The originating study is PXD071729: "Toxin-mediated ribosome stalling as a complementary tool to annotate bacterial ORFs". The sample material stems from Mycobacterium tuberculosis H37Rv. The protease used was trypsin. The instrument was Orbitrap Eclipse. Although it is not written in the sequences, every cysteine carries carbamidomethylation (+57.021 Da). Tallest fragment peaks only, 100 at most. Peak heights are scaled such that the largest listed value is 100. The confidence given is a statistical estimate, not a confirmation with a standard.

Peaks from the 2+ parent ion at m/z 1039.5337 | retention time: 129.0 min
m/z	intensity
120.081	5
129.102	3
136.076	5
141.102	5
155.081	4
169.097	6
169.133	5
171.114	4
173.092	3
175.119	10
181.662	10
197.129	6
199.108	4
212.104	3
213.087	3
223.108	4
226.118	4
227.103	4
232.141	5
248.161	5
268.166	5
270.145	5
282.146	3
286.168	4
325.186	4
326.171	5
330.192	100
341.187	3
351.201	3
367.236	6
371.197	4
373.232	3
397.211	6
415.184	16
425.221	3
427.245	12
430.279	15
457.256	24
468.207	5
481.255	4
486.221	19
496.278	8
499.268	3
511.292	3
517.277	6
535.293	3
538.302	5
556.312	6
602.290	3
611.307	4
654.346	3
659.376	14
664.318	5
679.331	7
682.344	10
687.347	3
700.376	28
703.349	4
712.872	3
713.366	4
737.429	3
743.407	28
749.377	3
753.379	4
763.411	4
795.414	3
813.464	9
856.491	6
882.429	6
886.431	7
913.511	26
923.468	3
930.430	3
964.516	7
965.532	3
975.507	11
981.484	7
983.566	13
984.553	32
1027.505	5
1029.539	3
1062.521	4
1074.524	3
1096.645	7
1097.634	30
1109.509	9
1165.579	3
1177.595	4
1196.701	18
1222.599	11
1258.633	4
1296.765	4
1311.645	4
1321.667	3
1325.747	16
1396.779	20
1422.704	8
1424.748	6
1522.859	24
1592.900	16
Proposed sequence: IATEAGITVIAGMFTPTGDGR
Conf.: 90%
Alternatives: none found
Mods: none | Elemental formula: C90H148N24O30S | Calculated mass: 2077.0514 Da | Error: +0.7 ppm | Share of listed intensity explained: 12% | Backbone bonds with an ion: 9 of 20 | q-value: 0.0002 | Taxon: Mycobacterium tuberculosis | Neutral mass: 2077.053 Da
Peaks accounted for: y1 (175.119), y2 (232.141), y6 (602.290), y7 (703.349), y11 (1109.509), y12 (1222.599), y13 (1321.667), y14 (1422.704), b9 (856.491), b12 (1097.634), b3-H2O (268.166), b4-H2O (397.211), immonium F (120.081)